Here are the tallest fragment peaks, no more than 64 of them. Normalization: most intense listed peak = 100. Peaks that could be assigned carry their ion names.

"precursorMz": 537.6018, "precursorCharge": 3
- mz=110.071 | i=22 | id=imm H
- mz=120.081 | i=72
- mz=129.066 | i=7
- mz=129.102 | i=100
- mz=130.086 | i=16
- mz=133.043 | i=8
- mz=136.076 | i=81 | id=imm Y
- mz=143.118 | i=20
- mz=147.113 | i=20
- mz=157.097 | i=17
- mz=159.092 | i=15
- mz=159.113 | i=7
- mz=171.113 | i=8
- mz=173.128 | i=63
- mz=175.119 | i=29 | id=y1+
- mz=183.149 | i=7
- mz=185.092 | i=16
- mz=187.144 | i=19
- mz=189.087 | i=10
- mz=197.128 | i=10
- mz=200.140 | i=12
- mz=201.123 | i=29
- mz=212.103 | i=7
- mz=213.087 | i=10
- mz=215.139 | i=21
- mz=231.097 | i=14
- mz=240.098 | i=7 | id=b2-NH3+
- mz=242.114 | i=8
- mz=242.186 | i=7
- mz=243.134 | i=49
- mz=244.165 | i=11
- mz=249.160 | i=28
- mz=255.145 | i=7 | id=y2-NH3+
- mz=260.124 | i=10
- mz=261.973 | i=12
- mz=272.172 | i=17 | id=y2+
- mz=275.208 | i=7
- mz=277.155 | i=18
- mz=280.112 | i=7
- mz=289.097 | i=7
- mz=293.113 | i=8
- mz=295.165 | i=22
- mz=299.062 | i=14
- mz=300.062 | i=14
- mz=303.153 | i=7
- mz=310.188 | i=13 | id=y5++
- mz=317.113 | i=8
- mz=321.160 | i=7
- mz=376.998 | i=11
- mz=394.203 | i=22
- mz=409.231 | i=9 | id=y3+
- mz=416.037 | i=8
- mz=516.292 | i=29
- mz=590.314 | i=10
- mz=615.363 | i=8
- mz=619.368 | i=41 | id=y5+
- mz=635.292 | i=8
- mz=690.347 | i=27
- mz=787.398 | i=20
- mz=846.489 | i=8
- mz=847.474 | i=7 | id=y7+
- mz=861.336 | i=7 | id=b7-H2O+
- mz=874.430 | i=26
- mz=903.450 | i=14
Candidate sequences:
  QQNETYDLPLHPR (prob. 90%)
Theoretical neutral mass: 1609.7849 Da; Precursor error: -0.8 ppm; Intensity explained: 20%; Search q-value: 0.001; Organism: Bos taurus; Observed mass: 1609.784 Da

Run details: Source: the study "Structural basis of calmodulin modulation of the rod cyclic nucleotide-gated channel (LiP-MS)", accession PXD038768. The sample derives from Bos taurus. Sample conditions: material: rod outer segment membranes. Digestion protease: trypsin. For these measurements the instrument was Orbitrap Exploris 480 and fragmentation was done by HCD.